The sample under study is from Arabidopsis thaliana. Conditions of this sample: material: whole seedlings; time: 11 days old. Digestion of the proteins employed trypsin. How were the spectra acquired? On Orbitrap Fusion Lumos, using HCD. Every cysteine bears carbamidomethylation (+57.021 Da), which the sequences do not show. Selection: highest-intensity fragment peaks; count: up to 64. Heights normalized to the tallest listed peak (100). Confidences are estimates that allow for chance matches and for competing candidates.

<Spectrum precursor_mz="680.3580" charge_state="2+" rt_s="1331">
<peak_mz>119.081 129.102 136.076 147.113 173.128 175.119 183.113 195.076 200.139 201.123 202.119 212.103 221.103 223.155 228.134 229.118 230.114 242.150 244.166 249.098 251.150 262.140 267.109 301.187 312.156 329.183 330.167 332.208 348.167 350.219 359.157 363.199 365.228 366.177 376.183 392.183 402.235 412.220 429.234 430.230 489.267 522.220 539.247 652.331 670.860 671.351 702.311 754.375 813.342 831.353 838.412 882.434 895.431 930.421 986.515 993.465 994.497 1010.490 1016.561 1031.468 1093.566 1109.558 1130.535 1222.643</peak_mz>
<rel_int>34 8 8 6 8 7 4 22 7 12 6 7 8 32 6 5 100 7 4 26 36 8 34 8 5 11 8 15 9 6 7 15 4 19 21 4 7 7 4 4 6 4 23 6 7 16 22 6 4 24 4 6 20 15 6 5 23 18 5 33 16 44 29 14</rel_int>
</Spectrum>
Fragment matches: 175.119 is y1 +R, 363.199 is y3 +ST, 754.375 is y6 +YLD, 882.434 is y7 +Q, 1010.490 is y8 +Q, 1109.558 is y9 +V, 1222.643 is y10 +L, 251.150 is b2 +HL, 350.219 is b3 +V, 993.465 is y8-NH3, 332.208 is b3-H2O, 223.155 is a2, 671.351 is precursor-H2O++, 392.183 is int. YLD, 136.076 is imm Y
Assignment: HLVQQYLDSTR (99%)
PTMs: none | Formula: C59H94N18O19 | Calculated monoisotopic mass: 1358.6943 Da | Error: +5.3 ppm | Matched intensity: 25% | Cleavages seen: 7 of 10 | Protein match: NADH dehydrogenase [ubiquinone] 1 beta subcomplex subunit 10-B (At3g18410, Q94C12) | Location: 72-82 | Organism: Arabidopsis thaliana | Neutral mass: 1358.701 Da
Another precursor seems to contribute: TQVTVEYYNDK (2+, m/z 680.33): 147.113 is y1, 230.114 is b2, 262.140 is y2, 329.183 is b3, 376.183 is y3, 430.230 is b4, 539.247 is y4, 702.311 is y5, 831.353 is y6, 930.421 is y7, 1031.468 is y8, 1130.535 is y9